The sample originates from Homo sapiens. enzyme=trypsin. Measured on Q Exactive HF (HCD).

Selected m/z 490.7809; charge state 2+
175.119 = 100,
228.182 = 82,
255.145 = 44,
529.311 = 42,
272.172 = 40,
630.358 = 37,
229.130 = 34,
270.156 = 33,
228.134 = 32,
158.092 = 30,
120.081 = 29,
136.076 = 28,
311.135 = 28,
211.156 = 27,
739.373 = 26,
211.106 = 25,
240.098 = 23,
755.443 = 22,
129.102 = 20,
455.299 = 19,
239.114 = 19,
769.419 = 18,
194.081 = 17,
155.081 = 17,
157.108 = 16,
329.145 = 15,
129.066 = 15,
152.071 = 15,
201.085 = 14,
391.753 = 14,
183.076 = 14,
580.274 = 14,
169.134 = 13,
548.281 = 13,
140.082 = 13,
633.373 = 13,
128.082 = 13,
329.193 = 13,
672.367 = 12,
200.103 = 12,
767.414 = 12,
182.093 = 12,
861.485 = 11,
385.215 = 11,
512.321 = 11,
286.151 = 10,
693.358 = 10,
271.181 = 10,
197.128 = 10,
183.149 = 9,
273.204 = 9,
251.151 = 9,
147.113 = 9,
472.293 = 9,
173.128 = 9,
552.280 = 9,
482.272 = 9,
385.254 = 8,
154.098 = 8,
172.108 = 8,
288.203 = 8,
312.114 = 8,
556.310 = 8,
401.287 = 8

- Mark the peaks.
  m/z 157.108: y1-H2O+
m/z 158.092: y1-NH3+
m/z 175.119: y1+
m/z 183.076: b2-H2O+
m/z 201.085: b2+
m/z 288.203: y2+
m/z 401.287: y3+
m/z 482.272: precursor-NH3++
m/z 512.321: y4-H2O+
m/z 552.280: a5+
m/z 580.274: b5+
m/z 693.358: b6+

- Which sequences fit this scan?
  EAHIELLR 0.90

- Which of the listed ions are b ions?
  b2, b5 and b6.

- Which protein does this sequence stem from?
  Ethanolamine-phosphate phospho-lyase (ETNPPL, Q8TBG4), residues 461 to 468.

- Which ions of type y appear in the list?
  y1, y2 and y3.

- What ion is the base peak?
  The m/z 175.119 peak is y1+, meaning the last residue (R), charge 1+.